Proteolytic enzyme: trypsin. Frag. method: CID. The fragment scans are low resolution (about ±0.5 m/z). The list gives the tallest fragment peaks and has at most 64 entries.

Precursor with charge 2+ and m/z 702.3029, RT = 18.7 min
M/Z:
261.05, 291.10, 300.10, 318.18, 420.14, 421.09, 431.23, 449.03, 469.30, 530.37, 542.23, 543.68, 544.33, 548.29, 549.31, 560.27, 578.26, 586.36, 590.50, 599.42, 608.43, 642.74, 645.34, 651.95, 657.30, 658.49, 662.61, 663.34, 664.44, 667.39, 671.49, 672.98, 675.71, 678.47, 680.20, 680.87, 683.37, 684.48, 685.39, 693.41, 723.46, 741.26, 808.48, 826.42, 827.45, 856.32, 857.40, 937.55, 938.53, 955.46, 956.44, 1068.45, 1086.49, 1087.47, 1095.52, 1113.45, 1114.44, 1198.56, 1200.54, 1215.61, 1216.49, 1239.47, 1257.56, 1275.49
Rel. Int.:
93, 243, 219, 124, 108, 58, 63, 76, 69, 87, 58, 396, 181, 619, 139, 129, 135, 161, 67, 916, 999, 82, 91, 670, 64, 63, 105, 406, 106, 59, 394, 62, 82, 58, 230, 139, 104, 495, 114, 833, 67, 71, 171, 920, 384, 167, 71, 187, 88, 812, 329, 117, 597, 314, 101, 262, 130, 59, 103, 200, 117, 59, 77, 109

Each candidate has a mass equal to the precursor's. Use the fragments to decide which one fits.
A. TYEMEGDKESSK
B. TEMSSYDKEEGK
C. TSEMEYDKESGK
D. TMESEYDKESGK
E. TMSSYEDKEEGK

C (TSEMEYDKESGK). The matched b and y ions number 6 for A, 6 for B, 19 for C, 15 for D and 5 for E.

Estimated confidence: 99%
Matched peaks:
- y3+, 291.10
- y4+, 420.14
- y5+, 548.29
- y6+, 663.34
- y7+, 826.42
- y8+, 955.46
- y9+, 1086.49
- y9++, 543.68
- y10+, 1215.61
- y10++, 608.43
- y11++, 651.95
- b3+, 318.18
- b5+, 578.26
- b6+, 741.26
- b7+, 856.32
- b9+, 1113.45
- b10+, 1200.54
- b11+, 1257.56
- y5-H2O+, 530.37
- y6-H2O+, 645.34
- y7-H2O+, 808.48
- y8-H2O++, 469.30
- y9-H2O+, 1068.45
- y10-NH3+, 1198.56
- y11-H2O++, 642.74
- b3-H2O+, 300.10
- b4-H2O+, 431.23
- b5-H2O+, 560.27
- b9-H2O+, 1095.52
- b11-H2O+, 1239.47
- precursor-H2O++, 693.41
- y5+ isotope, 549.31
- y6+ isotope, 664.44
- y7+ isotope, 827.45
- b7+ isotope, 857.40
- y8+ isotope, 956.44
- y9+ isotope, 1087.47
- b9+ isotope, 1114.44
- y10+ isotope, 1216.49